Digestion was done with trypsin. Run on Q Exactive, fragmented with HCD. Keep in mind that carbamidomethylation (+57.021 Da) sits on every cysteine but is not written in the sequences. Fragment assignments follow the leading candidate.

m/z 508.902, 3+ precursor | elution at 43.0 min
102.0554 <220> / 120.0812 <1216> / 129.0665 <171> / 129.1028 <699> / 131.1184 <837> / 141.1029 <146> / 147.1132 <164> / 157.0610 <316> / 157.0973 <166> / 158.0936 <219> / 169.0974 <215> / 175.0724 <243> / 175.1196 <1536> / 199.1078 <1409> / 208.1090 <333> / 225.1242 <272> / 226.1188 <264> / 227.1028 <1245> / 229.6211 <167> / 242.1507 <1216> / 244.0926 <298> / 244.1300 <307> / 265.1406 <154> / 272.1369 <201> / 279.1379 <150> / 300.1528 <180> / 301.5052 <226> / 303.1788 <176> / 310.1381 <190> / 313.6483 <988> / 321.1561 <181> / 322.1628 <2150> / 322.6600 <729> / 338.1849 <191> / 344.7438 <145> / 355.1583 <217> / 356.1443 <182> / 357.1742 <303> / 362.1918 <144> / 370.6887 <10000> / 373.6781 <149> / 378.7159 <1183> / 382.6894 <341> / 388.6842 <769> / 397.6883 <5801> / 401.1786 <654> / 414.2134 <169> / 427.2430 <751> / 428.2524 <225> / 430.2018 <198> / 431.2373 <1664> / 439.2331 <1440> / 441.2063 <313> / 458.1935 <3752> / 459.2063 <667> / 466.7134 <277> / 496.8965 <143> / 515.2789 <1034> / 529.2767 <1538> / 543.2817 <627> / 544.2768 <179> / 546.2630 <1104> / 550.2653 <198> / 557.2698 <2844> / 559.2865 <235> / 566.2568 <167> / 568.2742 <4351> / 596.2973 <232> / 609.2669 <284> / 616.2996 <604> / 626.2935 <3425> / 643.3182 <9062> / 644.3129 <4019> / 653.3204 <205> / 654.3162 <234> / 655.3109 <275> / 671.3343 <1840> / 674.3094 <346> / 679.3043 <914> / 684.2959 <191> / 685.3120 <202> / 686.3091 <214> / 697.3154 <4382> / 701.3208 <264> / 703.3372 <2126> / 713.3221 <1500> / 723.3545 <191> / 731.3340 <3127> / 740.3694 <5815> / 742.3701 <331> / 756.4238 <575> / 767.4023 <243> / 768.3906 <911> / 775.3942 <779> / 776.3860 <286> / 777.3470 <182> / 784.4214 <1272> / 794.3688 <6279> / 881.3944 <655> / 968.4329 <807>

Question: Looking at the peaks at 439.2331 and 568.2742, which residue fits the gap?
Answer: The peaks are 129.0411 apart, matching glutamate (E) with residue mass 129.0426.

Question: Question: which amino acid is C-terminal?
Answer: The residue is arginine (R).

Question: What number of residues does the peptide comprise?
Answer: 13 residues in total.

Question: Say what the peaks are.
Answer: 175.1196 (y(1) +R) | 338.1849 (y(2) +Y) | 439.2331 (y(3) +T) | 568.2742 (y(4) +E) | 697.3154 (y(5) +E) | 794.3688 (y(6) +P) | 397.6883 (y(6)++) | 881.3944 (y(7) +S) | 441.2063 (y(7)++) | 968.4329 (y(8) +S) | 272.1369 (b(2) +RD) | 401.1786 (b(3) +E) | 557.2698 (b(5) +GV) | 279.1379 (b(5)++) | 731.3340 (b(7) +SS) | 158.0936 (y(1)-NH3) | 321.1561 (y(2)-NH3) | 550.2653 (y(4)-H2O) | 679.3043 (y(5)-H2O) | 777.3470 (y(6)-NH3) | 388.6842 (y(6)-H2O++) | 626.2935 (b(6)-H2O) | 313.6483 (b(6)-H2O++) | 713.3221 (b(7)-H2O) | 529.2767 (a(5)) | 703.3372 (a(7)) | 129.1028 (GV-CO internal) | 157.0610 (SS-H2O internal) | 157.0973 (GV internal) | 175.0724 (SS internal) | 199.1078 (PE-CO internal) | 226.1188 (GVS-H2O internal) | 227.1028 (PE internal) | 244.1300 (GVS internal) | 356.1443 (PEE internal) | 102.0554 (imm. E)

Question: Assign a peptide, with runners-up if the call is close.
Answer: RDEGVSSPEETYR
Posterior probability: 0.99

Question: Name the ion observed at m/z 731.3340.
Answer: The ion b(7) gives the peak at m/z 731.3340; it corresponds to the first 7 residues (RDEGVSS), charge 1+.

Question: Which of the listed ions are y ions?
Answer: y1, y2, y3, y4, y5, y6, y7 and y8.

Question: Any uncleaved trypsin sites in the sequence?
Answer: 1; cleavage was missed after R1.